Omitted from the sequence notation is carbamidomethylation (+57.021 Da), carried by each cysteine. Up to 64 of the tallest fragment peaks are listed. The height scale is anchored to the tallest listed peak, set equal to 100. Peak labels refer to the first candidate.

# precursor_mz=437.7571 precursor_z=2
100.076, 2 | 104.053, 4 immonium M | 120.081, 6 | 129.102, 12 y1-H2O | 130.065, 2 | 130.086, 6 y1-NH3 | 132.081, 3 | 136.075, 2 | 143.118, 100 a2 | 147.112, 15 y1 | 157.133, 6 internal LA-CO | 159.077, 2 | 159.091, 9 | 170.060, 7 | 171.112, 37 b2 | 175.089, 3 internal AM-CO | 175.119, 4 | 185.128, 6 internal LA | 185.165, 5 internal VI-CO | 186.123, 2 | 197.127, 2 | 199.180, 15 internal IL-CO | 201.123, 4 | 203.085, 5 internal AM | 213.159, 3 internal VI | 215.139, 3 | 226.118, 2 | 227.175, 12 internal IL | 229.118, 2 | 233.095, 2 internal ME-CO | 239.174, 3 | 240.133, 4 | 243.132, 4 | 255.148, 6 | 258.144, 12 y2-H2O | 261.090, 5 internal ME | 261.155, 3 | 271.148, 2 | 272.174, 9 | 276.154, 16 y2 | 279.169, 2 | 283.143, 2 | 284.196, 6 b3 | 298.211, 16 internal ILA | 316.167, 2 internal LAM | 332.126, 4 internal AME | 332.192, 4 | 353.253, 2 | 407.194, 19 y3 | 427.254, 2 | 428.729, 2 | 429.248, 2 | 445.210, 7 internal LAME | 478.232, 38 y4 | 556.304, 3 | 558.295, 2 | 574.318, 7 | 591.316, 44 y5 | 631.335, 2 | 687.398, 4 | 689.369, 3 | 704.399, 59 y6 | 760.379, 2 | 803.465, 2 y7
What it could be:
1) AVILAMEK (high, 99%)
Precursor mass error: +0.3 ppm; Share of listed intensity explained: 79%; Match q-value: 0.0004; Source protein: MI domain-containing protein (AXG93_4343s1630, A0A176VVE9); Measured neutral mass: 873.500 Da; Order not shown by the fragments: none

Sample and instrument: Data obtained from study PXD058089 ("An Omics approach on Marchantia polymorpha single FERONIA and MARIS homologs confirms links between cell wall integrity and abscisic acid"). The sample was taken from Marchantia polymorpha. Recorded for this sample: run type: fraction series; material: thallus with rhizoids; pooled conditions: Tak-1, Tak-2, Mpfer-1, Mpmri-1; extract: strong cation exchange fractionation; fraction: SCX fraction 5. Protease used: trypsin. Mass spectrometer: Q Exactive Plus. Fragmentation method: HCD.